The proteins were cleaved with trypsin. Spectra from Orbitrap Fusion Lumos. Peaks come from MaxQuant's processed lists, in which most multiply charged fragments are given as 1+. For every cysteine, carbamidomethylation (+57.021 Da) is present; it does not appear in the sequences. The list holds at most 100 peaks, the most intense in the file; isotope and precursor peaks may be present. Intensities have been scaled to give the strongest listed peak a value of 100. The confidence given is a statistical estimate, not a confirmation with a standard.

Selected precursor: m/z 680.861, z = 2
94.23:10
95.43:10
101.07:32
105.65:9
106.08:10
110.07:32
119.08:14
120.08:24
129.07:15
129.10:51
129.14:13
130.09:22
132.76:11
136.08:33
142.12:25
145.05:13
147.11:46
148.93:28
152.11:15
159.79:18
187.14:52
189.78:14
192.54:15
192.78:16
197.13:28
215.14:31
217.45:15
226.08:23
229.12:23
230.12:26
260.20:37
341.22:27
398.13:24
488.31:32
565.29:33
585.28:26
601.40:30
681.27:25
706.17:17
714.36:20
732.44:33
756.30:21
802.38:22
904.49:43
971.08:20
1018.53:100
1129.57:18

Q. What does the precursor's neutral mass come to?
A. 1359.707 Da, obtained as 2 × (m/z − 1.00728).

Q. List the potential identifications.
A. LTQNGDMLDLLK
Confidence: secure, 99%
Competing matches: n/a

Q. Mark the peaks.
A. 101.07: Q immonium | 129.10: y(1)-H2O | 130.09: y(1)-NH3 | 147.11: y(1) | 187.14: a(2) | 197.13: b(2)-H2O | 215.14: b(2) | 229.12: int LD | 230.12: int TQ | 260.20: y(2) | 488.31: y(4) | 565.29: y(10)-NH3(2+) | 601.40: y(5) | 732.44: y(6) | 904.49: y(8) | 1018.53: y(9) | 1129.57: y(10)-NH3